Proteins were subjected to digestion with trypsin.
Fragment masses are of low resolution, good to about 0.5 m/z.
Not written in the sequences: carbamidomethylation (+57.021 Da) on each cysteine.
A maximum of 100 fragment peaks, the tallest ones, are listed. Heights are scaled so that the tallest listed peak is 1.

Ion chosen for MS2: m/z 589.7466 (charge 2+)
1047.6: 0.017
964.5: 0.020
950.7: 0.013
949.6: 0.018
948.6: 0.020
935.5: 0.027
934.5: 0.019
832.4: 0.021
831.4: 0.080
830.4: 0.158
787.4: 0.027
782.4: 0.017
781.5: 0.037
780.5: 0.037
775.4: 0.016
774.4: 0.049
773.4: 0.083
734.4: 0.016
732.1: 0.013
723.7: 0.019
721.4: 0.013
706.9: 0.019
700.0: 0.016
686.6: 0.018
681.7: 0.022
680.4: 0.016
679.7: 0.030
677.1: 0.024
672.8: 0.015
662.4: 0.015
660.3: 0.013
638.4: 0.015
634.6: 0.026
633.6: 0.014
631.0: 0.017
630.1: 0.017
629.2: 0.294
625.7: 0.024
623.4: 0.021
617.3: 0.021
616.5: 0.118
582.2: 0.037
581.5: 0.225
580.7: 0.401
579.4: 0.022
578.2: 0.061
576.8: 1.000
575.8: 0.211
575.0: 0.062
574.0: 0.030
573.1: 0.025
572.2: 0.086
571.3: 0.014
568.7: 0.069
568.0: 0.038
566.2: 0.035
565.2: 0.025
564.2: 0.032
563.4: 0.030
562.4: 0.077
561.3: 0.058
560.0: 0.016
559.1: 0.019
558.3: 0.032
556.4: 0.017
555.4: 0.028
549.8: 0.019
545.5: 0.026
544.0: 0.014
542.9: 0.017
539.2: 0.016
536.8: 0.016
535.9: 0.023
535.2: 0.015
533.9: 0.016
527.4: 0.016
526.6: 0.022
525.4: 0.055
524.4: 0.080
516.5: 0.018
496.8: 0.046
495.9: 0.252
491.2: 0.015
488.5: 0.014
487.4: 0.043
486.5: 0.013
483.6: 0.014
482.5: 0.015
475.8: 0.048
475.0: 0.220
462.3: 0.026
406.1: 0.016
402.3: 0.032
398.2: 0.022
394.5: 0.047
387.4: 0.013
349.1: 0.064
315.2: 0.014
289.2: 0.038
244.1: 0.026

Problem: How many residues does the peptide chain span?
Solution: Length: 10 residues.

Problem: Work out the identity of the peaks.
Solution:
y2 +NR	289.2
y3 +L	402.3
y4 +C	562.4
y6 +PN	773.4
y7 +G	830.4
y8 2+ +C	495.9
y9 2+ +G	524.4
b3 +MGC	349.1
precursor-H2O 2+	580.7
y4 iso1	563.4
y6 iso1	774.4
y7 iso1	831.4

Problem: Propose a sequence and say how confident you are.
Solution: MGCGPNCLNR (prob. 99%)

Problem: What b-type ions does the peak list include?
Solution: b3.

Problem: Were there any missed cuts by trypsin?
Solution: No.

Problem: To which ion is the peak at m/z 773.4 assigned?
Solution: Ion: y6. m/z: 773.4. Corresponds to the last 6 residues (PNCLNR), charge 1+.